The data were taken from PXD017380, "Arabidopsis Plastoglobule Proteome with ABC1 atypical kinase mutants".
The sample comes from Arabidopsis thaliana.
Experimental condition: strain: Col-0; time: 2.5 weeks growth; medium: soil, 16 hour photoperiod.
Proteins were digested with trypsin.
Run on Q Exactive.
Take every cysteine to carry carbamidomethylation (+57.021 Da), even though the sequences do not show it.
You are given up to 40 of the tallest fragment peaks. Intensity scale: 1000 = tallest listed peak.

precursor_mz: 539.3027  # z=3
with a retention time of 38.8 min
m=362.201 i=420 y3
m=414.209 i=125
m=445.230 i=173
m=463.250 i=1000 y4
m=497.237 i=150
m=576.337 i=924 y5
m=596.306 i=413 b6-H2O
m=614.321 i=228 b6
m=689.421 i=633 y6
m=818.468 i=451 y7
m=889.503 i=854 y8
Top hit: VLGNETIAELLTTNK (confidence 0.99)
Modifications: none
Formula: C70H122N18O25
Monoisotopic mass: 1614.8829 Da
Precursor mass error: +2.1 ppm
Intensity explained: 92%
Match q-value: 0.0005
Residues whose order the peaks leave open: V1-T6, T13-K15